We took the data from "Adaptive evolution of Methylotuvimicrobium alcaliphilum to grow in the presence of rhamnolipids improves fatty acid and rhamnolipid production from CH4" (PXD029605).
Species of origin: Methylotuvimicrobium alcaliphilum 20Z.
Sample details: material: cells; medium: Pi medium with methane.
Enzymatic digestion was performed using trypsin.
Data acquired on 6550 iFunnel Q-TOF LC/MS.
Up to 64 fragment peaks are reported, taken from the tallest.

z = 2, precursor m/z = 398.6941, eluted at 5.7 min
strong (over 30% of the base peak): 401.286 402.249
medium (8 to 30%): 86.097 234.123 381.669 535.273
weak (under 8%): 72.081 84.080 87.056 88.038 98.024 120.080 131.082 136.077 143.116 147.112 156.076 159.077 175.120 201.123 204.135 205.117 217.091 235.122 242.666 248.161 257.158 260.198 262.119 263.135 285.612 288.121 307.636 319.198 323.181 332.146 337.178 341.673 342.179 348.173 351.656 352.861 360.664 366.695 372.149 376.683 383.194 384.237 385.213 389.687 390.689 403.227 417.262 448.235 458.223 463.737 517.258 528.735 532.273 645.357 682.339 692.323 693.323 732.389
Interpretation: NFSEATK
Probability: 0.99
Other possibilities: none
Chemical formula: C34H53N9O13 | Error: -3.3 ppm | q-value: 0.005 | Protein: Thioredoxin peroxidase (tsaA, G4T0M0) | Residues: 28-34 | Taxon: Methylotuvimicrobium alcaliphilum
Peaks accounted for: 535.273 is y(5); 234.123 is a(2); 87.056 is a(1); 262.119 is b(2); 120.080 is Imm-F; 682.339 is y(6); 319.198 is y(3); 248.161 is y(2); 389.687 is parent-H2O++; 448.235 is y(4); 147.112 is y(1); 341.673 is y(6)++; 84.080 is Imm-K-NH3; 517.258 is y(5)-H2O; 288.121 is int. SEA